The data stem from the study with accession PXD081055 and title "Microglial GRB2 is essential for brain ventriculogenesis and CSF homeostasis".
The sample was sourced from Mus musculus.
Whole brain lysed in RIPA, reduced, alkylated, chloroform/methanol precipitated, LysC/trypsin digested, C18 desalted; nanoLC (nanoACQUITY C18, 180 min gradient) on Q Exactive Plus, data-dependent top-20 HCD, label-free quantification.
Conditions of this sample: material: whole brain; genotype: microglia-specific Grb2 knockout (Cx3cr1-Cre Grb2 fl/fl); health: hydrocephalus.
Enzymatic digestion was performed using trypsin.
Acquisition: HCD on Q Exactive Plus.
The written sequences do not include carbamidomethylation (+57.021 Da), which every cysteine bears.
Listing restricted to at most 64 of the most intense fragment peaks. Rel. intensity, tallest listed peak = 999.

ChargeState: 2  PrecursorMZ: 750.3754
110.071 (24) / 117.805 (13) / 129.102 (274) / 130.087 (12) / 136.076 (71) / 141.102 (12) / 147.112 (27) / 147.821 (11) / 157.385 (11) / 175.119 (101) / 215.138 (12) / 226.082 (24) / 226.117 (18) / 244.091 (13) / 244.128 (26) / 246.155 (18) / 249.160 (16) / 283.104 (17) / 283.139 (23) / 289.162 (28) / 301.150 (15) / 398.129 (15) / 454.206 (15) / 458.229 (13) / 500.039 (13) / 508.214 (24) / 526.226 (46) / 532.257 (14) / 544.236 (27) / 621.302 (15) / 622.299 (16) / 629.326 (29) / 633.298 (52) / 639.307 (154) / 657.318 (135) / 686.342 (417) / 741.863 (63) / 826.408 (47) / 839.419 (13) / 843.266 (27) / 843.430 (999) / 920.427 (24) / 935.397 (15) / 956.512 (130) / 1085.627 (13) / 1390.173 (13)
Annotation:
175.119 y1 +R
289.162 y2 +N
633.298 y5 +TNE
843.430 y7 +PI
956.512 y8 +I
244.091 b2 +EN
544.236 b5 +GDK
657.318 b6 +I
826.408 y7-17
226.082 b2-18
283.104 b3-18
398.129 b4-18
526.226 b5-18
639.307 b6-18
629.326 a6
741.863 p-17^2
215.138 int(IT)
244.128 int(DK)
301.150 int(GDK)
Top candidate: ENGDKIPITNENR (confidence 0.99)
Formula: C61H102N20O24
Calculated monoisotopic mass: 1498.7376 Da
Precursor mass error: -0.9 ppm
Backbone bonds with an ion: 6 of 12
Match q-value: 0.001
Organism: Mus musculus
Precursor neutral mass: 1498.736 Da
Residues the ladder does not order: E1-N2, G3-K5, P7-I8, T9-E11